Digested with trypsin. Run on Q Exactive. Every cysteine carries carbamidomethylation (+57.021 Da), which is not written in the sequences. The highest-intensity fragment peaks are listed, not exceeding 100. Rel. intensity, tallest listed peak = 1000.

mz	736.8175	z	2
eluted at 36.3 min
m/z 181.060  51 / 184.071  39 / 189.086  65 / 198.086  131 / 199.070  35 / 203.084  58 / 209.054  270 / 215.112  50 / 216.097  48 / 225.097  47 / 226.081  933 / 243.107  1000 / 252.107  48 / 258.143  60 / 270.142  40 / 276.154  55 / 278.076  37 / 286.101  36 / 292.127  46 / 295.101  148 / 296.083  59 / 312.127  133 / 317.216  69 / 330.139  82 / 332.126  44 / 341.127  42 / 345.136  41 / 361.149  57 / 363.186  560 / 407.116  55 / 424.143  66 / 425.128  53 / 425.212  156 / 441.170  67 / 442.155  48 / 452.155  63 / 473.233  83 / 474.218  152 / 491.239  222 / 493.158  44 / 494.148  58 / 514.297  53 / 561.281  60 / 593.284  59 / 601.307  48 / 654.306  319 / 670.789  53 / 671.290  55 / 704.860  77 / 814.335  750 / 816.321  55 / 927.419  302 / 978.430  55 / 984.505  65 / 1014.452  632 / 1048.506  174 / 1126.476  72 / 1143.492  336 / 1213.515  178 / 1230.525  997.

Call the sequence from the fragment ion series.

At charge 2+, a precursor m/z of 736.8175 gives a neutral mass of 1471.620 Da.

y ladder (C-terminus first), start = water + proton (19.018):
y2 276.154: +257.136 = a gap that could be A + W, or E + K, or R + T
y3 363.186: +87.032 = S
y4 491.239: +128.053 = Q
y5 654.306: +163.067 = Y
y6 814.335: +160.029 = C(+57.02)
y7 927.419: +113.084 = L/I
y8 1014.452: +87.033 = S
y9 1143.492: +129.040 = E
y10 1230.525: +87.033 = S
Taking the last y ion from MH+ leaves 242.10 = a gap that could be N + Q

In the b series, reading runs from the N-terminus and begins at a proton (1.007):
b2 243.107: +242.100 = a gap that could be N + Q
b3 330.139: +87.032 = S

These singly charged ions give only part of the sequence: (242.100 Da)SESLCYQS(257.136 Da). L stands for leucine or isoleucine, which have the same mass.

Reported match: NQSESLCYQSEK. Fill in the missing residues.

242.100 Da is NQ, whose residues add up to 242.102.
257.136 Da is EK, whose residues add up to 257.138.
The peptide's calculated mass is 1471.625 Da.

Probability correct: 0.99
Explained peaks:
276.154  y(2)+
363.186  y(3)+
491.239  y(4)+
654.306  y(5)+
814.335  y(6)+
927.419  y(7)+
1014.452  y(8)+
1143.492  y(9)+
1230.525  y(10)+
243.107  b(2)+
330.139  b(3)+
258.143  y(2)-H2O+
473.233  y(4)-H2O+
474.218  y(4)-NH3+
1126.476  y(9)-NH3+
670.789  y(11)-H2O++
225.097  b(2)-H2O+
226.081  b(2)-NH3+
312.127  b(3)-H2O+
441.170  b(4)-H2O+
442.155  b(4)-NH3+
215.112  a(2)+
198.086  int QS-H2O
216.097  int QS
292.127  int YQ
345.136  int QSE
452.155  int CYQ
671.290  y(11)-H2O++ iso1